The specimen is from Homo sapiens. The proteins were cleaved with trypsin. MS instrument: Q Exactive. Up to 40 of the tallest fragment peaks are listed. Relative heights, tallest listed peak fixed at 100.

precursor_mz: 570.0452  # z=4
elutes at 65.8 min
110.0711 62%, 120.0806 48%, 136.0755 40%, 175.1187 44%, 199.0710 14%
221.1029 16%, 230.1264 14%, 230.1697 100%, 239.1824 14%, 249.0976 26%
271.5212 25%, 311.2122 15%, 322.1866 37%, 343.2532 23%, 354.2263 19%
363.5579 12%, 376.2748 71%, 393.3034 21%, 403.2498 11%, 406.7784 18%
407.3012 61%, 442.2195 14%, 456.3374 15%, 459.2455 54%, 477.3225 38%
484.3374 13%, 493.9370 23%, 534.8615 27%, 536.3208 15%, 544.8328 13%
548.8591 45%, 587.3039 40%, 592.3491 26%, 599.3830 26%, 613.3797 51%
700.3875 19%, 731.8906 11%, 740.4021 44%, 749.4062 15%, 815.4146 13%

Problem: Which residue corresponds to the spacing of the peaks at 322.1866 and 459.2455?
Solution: The match is histidine (H): gap 137.0589, residue mass 137.0589.

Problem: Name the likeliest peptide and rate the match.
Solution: [+229.1629]-RK[+229.1629]S[+79.9663]FEFEDIQHFR
P(correct): 99%

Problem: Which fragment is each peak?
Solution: 230.1697 whole tag; 110.0711 imm H; 459.2455 y3; 120.0806 imm F; 175.1187 y1; 740.4021 b8-H3PO4++; 587.3039 y4; 322.1866 y2; 700.3875 y5; 406.7784 b3-H3PO4++; 230.1264 y3++; 442.2195 y3-NH3; 815.4146 y6; 544.8328 b5-H3PO4++

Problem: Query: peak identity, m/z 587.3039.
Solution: The peak at m/z 587.3039 belongs to y4, i.e. the last 4 residues (QHFR), charge 1+.

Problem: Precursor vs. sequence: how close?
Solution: The calculated m/z is 570.0450, so the error is +0.3 ppm.

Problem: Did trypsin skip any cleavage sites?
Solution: 2, C-terminal to R1 and K2.

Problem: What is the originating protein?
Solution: DENN domain-containing protein 2C (DENND2C, Q68D51), residues 269 to 281.